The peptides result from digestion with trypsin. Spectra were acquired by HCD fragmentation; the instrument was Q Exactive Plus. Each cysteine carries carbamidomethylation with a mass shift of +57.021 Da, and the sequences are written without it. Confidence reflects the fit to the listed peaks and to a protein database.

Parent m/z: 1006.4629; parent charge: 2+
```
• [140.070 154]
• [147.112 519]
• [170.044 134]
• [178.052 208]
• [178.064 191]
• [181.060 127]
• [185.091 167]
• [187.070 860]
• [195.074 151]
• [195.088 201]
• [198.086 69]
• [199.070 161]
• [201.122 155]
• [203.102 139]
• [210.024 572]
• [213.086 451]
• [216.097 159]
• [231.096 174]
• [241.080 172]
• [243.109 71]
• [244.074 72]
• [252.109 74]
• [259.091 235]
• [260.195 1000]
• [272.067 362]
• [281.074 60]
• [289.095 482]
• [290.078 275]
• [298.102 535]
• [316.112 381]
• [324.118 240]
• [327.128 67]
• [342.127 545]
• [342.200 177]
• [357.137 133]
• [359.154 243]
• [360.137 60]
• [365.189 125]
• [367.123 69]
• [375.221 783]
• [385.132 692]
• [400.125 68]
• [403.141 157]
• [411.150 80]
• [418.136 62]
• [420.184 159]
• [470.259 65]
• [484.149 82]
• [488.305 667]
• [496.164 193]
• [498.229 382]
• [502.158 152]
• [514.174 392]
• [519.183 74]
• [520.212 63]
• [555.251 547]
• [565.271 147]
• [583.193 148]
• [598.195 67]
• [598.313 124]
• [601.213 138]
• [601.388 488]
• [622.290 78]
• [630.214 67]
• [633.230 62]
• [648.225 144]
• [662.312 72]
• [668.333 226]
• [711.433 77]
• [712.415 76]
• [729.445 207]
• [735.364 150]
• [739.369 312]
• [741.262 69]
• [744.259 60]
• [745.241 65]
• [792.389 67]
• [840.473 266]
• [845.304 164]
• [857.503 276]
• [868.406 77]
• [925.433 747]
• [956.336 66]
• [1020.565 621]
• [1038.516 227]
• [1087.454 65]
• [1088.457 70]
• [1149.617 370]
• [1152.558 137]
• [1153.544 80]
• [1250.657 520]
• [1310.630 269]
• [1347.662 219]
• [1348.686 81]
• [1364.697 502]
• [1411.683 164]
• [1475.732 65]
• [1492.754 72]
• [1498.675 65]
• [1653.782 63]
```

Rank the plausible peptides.
ETECQNTEYQQLLDIK
Certainty: confident

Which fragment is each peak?
260.195 (y2), 375.221 (y3), 488.305 (y4), 1020.565 (y8), 342.127 (b3-H2O), 1250.657 (y10), 147.112 (y1), 1364.697 (y11), 601.388 (y5), 213.086 (b2-H2O), 1149.617 (y9), 857.503 (y7), 840.473 (y7-NH3), 1347.662 (y11-NH3), 729.445 (y6), 342.200 (LLD internal), 231.096 (b2), 845.304 (b7-H2O), 420.184 (YQQ internal), 502.158 (b4-H2O), 648.225 (b5), 203.102 (a2), 711.433 (y6-H2O), 712.415 (y6-NH3), 519.183 (TECQ internal), 1492.754 (y12), 400.125 (ECQ-H2O internal), 630.214 (b5-H2O), 470.259 (QLLD internal), 745.241 (b6-NH3), 1475.732 (y12-NH3), 418.136 (ECQ internal), 360.137 (b3), 744.259 (b6-H2O)

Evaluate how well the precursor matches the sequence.
theoretical_mz=1006.4675; error=-4.6 ppm.